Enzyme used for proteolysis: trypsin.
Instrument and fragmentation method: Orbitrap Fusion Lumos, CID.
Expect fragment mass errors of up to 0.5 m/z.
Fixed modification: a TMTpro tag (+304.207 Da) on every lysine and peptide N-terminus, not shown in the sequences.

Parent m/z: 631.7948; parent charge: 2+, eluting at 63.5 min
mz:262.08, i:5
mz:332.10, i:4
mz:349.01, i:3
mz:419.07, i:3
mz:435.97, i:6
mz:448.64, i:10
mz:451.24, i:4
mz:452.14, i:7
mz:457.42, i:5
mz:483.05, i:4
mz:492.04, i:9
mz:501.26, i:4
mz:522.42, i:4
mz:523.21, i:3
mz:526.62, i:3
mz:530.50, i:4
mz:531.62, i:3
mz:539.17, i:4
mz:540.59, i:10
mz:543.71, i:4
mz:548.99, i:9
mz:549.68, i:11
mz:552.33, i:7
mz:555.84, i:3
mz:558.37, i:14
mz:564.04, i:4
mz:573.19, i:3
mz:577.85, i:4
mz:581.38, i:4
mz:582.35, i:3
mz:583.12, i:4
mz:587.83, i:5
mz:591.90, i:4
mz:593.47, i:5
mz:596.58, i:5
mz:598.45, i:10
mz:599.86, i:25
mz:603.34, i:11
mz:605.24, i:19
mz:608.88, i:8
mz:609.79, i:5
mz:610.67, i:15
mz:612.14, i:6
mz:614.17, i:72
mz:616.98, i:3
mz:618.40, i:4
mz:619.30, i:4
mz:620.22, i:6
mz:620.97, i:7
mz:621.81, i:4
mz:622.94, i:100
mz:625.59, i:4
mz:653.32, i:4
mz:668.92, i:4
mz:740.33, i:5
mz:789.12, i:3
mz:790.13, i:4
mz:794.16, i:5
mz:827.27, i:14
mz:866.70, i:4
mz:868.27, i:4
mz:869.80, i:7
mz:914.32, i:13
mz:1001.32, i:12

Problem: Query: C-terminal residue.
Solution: Glutamate, written E.

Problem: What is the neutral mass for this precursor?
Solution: 1261.575 Da, found by subtracting 1.00728 from the m/z and multiplying the difference by 2.

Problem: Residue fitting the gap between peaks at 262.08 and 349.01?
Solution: It works out to 86.93, which fits serine (S) (residue mass 87.03).

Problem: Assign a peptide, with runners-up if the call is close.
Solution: FSNSSSSNE
Confidence: high

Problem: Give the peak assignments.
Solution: parent-H2O^2+ at 622.94, b5 at 827.27, b6 at 914.32, b7 at 1001.32, b1 at 452.14, y4 at 435.97, y2 at 262.08, y8-NH3 at 794.16, b4 at 740.33, b2 at 539.17, b3 at 653.32, y4-NH3 at 419.07, y3 at 349.01

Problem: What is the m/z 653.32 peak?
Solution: m/z 653.32 corresponds to b3, i.e. the first 3 residues (FSN), charge 1+.